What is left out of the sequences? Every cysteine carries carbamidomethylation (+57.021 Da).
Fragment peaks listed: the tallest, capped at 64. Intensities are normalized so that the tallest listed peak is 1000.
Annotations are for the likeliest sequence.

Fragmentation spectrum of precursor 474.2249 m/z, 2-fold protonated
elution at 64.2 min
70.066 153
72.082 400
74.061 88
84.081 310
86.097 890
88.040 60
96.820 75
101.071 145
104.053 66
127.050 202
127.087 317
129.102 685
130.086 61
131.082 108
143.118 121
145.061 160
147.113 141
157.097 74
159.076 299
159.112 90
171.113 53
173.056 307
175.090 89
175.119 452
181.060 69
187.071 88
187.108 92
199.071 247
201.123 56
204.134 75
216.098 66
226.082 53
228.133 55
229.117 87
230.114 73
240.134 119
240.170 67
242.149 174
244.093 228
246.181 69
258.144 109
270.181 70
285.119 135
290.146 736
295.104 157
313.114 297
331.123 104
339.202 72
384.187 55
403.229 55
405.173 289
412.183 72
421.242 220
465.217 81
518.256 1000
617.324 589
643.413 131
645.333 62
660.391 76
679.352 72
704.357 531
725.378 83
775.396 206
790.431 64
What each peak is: 175.12 y1 +R | 290.15 y2 +D | 405.17 y3 +D | 518.26 y4 +L | 617.32 y5 +V | 704.36 y6 +S | 775.40 y7 +A | 173.06 b2 +GD | 244.09 b3 +A | 331.12 b4 +S | 226.08 b3-H2O | 313.11 b4-H2O | 412.18 b5-H2O | 145.06 a2 | 216.10 a3 | 465.22 precursor-H2O^2 | 131.08 int(AS-CO) | 159.08 int(AS) | 159.11 int(SV-CO) | 187.07 int(DA) | 187.11 int(SV) | 201.12 int(LD-CO) | 229.12 int(LD) | 240.13 int(ASV-H2O) | 258.14 int(ASV) | 72.08 immonium V | 86.10 immonium L/I | 88.04 immonium D
Hits:
1) GDASVLDDR - 99%
Share of listed intensity explained: 62%
Bonds covered: 7 of 8
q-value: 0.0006
Termini: one end was not made by the enzyme

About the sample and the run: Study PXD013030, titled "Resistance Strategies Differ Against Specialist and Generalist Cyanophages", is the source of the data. Recorded for this sample: organism: Synechococcus; treatment: uninfected. Proteolytic enzyme: trypsin. Run on Q Exactive, fragmented with HCD.